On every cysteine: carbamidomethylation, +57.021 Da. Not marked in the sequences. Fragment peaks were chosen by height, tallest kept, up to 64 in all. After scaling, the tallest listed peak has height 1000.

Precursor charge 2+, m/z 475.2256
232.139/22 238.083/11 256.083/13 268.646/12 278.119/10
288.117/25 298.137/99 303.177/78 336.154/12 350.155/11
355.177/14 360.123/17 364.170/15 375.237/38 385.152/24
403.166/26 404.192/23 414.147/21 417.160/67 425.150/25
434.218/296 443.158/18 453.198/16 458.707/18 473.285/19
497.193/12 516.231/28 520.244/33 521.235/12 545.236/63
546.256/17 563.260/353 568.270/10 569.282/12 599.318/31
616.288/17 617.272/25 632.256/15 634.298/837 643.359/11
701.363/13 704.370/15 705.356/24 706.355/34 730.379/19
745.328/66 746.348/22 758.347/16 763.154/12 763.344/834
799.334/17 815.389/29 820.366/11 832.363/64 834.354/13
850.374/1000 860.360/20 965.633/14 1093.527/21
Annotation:
y2+	232.139
internal SEA	288.117
b3-H2O+	298.137
y3+	303.177
internal AEMA	403.166
internal SEAE	417.160
y4+	434.218
b5+	516.231
y5+	563.260
y6-H2O+	616.288
y6-NH3+	617.272
y6+	634.298
y7-H2O+	745.328
y7+	763.344
y8-H2O+	832.363
y8+	850.374
Candidate sequences: {"VSEAEMAGR": "99%"}
Modifications: none | Formula: C37H64N12O15S | Bonds covered: 7 of 8 | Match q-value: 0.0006 | Order taken from the database: G8-R9

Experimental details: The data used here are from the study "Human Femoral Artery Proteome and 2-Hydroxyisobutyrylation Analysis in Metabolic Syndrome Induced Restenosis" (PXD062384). Sample from Homo sapiens. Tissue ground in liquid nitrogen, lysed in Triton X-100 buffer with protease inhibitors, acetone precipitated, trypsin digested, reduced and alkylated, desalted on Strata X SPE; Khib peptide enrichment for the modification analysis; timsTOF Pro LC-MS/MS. The peptides result from digestion with trypsin. The instrument used was timsTOF Pro. Multiply charged fragments may be listed at their singly charged m/z, since the data were charge-deconvoluted.